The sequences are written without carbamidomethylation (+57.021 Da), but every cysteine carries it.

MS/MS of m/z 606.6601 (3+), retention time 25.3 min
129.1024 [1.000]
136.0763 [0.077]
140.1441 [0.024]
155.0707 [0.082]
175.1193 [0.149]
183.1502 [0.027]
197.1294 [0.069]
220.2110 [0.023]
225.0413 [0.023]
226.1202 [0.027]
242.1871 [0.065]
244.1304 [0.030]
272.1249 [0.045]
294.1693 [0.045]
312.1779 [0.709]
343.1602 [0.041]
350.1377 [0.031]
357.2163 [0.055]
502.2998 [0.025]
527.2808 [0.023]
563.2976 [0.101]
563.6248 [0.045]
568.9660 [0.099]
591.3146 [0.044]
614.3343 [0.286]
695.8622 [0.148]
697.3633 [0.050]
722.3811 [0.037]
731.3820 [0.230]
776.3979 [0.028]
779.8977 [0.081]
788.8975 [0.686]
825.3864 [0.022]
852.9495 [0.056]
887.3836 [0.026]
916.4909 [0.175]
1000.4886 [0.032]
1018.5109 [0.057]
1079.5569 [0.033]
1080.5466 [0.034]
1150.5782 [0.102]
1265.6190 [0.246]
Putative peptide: LKDAYPILYTGRDHR (firm, 99%)
Molecular formula: C82H128N24O23; Theoretical neutral mass: 1816.9584 Da; Explained intensity: 55%; Bonds covered: 7 of 14; Neutral mass: 1816.958 Da
Peak assignments: {"Y immonium": 136.0763, "y1": 175.1193, "b2": 242.1871, "int. KD": 244.1304, "y2-H2O": 294.1693, "y2": 312.1779, "int. DAY": 350.1377, "b3": 357.2163, "y14+++": 568.9660, "b5": 591.3146, "y10++": 614.3343, "y11++": 695.8622, "y12-H2O++": 722.3811, "y12++": 731.3820, "y13-H2O++": 779.8977, "y13++": 788.8975, "y14++": 852.9495, "y8-NH3": 1000.4886}

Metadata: The protein sample was treated with trypsin for digestion. Run on LTQ Orbitrap Elite, fragmented with HCD.